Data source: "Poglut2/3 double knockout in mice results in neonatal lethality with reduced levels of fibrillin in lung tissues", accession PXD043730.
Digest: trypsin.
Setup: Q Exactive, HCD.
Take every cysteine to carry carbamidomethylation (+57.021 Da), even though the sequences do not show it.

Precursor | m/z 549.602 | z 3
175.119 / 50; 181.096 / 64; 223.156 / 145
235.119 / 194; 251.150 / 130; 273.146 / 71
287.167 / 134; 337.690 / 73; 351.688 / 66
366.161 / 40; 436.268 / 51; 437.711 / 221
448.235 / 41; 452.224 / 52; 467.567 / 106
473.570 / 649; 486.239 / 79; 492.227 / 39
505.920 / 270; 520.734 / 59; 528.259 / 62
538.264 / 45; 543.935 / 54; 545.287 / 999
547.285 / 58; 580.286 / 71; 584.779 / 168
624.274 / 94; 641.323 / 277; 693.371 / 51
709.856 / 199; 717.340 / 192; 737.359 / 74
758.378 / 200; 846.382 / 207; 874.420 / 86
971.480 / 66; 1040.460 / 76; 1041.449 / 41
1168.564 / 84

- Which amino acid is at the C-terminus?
  Residue: arginine (R).

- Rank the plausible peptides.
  {"MPHIKGHEGDPCLR": 0.99}

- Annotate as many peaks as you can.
  y1 (175.12), y3 (448.24), y4 (545.29), y4^2 (273.15), y6 (717.34), y7 (846.38), y8^2 (492.23), y9 (1040.46), y9^2 (520.73), y10 (1168.56), y10^2 (584.78), y11^2 (641.32), y12^2 (709.86), y12^3 (473.57), y13^2 (758.38), y13^3 (505.92), b3 (366.16), y4-NH3 (528.26), precursor-NH3^3 (543.94), internal HI-CO (223.16), internal PH (235.12), internal HI (251.15), internal HIKG (436.27), internal KGHE (452.22)